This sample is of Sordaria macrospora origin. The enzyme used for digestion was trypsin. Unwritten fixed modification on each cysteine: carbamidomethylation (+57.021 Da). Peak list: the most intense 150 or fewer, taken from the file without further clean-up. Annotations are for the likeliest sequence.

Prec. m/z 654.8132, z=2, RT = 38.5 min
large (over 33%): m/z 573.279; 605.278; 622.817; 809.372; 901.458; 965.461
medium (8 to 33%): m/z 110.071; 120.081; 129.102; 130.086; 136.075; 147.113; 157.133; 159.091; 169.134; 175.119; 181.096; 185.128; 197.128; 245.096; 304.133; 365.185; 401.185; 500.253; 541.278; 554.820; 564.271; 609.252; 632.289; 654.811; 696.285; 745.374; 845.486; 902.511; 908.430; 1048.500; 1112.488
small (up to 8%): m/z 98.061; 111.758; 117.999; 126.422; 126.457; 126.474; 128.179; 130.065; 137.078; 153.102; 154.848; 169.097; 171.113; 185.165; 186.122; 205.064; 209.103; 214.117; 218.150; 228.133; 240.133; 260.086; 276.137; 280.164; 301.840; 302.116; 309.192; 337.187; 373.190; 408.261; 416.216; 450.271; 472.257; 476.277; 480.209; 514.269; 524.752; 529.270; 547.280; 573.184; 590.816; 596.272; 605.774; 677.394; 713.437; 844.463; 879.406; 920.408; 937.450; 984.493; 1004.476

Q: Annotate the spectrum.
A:
605.278  y11^2
573.279  y11-CH4SO^2
809.372  y7
965.461  y9
622.817  precursor-CH4SO^2
901.458  y9-CH4SO
696.285  y6
654.811  precursor^2
1048.500  y10-CH4SO
745.374  y7-CH4SO
401.185  b4
129.102  y1-H2O
169.134  a2
1112.488  y10
147.113  y1
632.289  y6-CH4SO
500.253  b5
130.086  y1-NH3
197.128  b2
908.430  y8
304.133  internal M[Oxidation]GV
609.252  y5
365.185  y3
373.190  a4
596.272  y11-H2O^2
472.257  a5
514.269  internal PM[Oxidation]GVL
480.209  y4
605.774  y11^2 isotope
218.150  y2
337.187  b4-CH4SO
302.116  internal PM[Oxidation]G
416.216  y4-CH4SO
280.164  b3-CH4SO

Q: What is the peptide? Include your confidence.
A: VPM[Oxidation]GVLSEDM[Oxidation]AK [high, 99%]